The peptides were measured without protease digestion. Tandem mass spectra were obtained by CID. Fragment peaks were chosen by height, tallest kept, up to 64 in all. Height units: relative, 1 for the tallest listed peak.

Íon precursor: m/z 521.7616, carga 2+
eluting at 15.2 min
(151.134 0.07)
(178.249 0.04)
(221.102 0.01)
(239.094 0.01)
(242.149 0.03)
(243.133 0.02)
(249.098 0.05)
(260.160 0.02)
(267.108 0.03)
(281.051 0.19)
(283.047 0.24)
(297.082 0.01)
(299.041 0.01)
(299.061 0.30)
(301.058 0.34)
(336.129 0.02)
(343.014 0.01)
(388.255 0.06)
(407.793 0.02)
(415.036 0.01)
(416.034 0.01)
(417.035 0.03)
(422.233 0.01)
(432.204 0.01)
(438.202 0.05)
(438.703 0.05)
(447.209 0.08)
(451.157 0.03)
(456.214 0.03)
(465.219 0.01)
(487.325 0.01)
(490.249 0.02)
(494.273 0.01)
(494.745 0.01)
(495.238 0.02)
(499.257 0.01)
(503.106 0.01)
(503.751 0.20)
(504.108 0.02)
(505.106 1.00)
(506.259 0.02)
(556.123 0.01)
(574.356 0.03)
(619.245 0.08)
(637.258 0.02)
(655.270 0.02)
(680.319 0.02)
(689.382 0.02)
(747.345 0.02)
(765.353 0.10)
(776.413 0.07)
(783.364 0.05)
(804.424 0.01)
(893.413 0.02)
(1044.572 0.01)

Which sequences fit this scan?
EHSDSVKQL
Confidence: 0.99

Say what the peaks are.
242.149	y2-H2O
243.133	y2-NH3
249.098	b2-H2O
260.160	y2
267.108	b2
336.129	b3-H2O
388.255	y3
447.209	b8-H2O²⁺
451.157	b4-H2O
456.214	b8²⁺
487.325	y4
574.356	y5
637.258	b6-H2O
655.270	b6
689.382	y6
765.353	b7-H2O
776.413	y7
783.364	b7
893.413	b8-H2O

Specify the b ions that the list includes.
b2, b6, b7 and b8.